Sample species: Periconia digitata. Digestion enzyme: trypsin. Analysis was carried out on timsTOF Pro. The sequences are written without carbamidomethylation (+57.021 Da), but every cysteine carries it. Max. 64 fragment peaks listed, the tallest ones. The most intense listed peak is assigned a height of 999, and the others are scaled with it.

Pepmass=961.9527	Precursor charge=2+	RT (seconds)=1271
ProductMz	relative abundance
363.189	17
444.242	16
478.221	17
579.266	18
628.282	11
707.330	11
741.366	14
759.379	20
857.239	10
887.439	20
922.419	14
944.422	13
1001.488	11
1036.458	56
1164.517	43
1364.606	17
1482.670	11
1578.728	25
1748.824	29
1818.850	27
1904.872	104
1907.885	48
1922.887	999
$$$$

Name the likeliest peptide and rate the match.
SSGLVDSLQNNTQTDSTR [0.99]

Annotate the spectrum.
478.221 y4; 579.266 y5 +T; 707.330 y6 +Q; 922.419 y8 +NT; 1036.458 y9 +N; 1164.517 y10 +Q; 1364.606 y12 +SL; 1578.728 y14 +VD; 1748.824 y16 +GL; 444.242 b5; 759.379 b8 +DSL; 887.439 b9 +Q; 1001.488 b10 +N; 1818.850 y17-NH3; 628.282 b7-H2O; 741.366 b8-H2O; 1922.887 precursor

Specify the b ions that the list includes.
b5, b8, b9 and b10.

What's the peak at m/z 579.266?
That peak, m/z 579.266, is y5: the last 5 residues (TDSTR), charge 1+.